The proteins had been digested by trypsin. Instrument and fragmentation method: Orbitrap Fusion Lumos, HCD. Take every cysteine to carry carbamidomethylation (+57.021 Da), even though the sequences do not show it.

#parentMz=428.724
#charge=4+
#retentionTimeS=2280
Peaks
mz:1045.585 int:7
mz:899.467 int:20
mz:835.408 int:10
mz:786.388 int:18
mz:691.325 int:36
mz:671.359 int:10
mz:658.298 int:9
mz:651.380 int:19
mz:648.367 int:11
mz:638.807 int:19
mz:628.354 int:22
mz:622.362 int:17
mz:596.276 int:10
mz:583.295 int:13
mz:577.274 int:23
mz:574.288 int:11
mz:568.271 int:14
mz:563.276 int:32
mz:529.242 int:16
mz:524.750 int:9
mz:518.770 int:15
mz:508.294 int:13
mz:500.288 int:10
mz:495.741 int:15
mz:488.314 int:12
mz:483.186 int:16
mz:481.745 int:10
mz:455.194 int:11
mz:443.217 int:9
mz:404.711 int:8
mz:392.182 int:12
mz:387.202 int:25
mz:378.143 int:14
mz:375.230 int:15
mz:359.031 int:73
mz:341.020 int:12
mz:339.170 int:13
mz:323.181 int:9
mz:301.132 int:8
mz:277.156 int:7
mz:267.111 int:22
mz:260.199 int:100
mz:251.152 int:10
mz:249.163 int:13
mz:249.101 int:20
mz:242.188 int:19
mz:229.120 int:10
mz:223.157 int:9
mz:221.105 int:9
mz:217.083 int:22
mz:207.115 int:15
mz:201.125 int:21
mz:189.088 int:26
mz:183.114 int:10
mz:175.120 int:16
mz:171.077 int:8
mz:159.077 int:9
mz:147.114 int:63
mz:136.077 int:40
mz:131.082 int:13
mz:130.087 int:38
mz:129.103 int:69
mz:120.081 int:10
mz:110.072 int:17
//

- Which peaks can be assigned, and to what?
  147.114 -> y1 +K, 260.199 -> y2 +L, 375.230 -> y3 +D, 488.314 -> y4 +I, 651.380 -> y5 +Y, 1045.585 -> y8 +KQ(deam)H, 648.367 -> y10++ +HL, 159.077 -> b2 +AS, 129.103 -> y1-H2O, 130.087 -> y1-NH3, 242.188 -> y2-H2O, 899.467 -> y7-H2O, 131.082 -> a2, 483.186 -> int SEEH, 508.294 -> int EHLK, 110.072 -> imm H, 136.077 -> imm Y

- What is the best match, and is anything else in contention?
  ASEEHLKQ(deam)HYIDLK
Confidence: highly likely

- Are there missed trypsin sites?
  It contains 1, located after K7.

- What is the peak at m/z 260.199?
  It is y2 at m/z 260.199: the last 2 residues (LK), charge 1+.